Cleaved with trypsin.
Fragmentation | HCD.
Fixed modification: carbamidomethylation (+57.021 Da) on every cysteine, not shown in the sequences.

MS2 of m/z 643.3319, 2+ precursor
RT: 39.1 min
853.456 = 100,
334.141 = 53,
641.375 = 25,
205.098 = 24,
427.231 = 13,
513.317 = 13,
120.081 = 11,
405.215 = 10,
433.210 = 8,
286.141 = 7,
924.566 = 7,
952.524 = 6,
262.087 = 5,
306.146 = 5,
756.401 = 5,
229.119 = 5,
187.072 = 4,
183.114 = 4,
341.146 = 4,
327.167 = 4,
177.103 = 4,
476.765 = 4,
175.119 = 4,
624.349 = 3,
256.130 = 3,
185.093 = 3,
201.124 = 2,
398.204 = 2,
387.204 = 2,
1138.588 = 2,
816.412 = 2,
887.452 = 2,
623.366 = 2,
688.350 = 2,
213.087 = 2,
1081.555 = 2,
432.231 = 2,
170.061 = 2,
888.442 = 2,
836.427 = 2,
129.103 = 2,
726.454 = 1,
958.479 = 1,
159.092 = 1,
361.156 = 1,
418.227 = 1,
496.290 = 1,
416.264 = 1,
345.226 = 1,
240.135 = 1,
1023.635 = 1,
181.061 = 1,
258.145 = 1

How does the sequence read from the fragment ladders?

Taking the precursor at m/z 643.3319 with its charge of 2+, we get a neutral mass of 1284.649 Da.

In the y series, reading runs from the C-terminus and begins at water plus a proton (19.018):
y1 175.119: +156.101 = R
y3 345.226: +170.107 = possibly A + V, or G + L/I
y4 416.264: +71.038 = A
y5 513.317: +97.053 = P
y6 641.375: +128.058 = Q
y7 756.401: +115.026 = D
y8 853.456: +97.055 = P
y9 952.524: +99.068 = V
y? 1138.588: +186.064 = possibly W, or A + D, or E + G
Subtracting the last y ion from MH+: 147.07 = F

b ladder, starting at 1.007 for a proton, read from the N-terminus:
b2 205.098: +204.091 = possibly F + G
b3 334.141: +129.043 = a mass that would fit E
b4 433.210: +99.069 = V

Between the cleavages of b 205.098 and y 1138.588, by the precursor mass: 57.02 = G

Reading, N- to C-terminus: FG<gap 129.043>VPDQPA<gap 170.107>R (unresolved stretches are given as masses).

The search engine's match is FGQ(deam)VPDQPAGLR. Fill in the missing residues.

129.043 Da is Q(deam), whose residues add up to 129.043.
170.107 Da is GL, whose residues add up to 170.106.
The whole peptide comes to 1284.646 Da, against 1284.649 measured.

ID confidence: 99%
Assigned peaks: 120.081 immonium F, 175.119 y1, 177.103 a2, 185.093 internal PD-28, 187.072 internal GQ(deam), 201.124 internal Q(deam)V-28, 205.098 b2, 213.087 internal PD, 229.119 internal Q(deam)V, 286.141 internal GQ(deam)V, 306.146 a3, 334.141 b3, 341.146 internal PDQ, 345.226 y3, 405.215 a4, 416.264 y4, 418.227 y8-18^2+, 427.231 y8^2+, 433.210 b4, 476.765 y9^2+, 496.290 y5-17, 513.317 y5, 624.349 y6-17, 641.375 y6, 756.401 y7, 836.427 y8-17, 853.456 y8, 952.524 y9, 1138.588 y11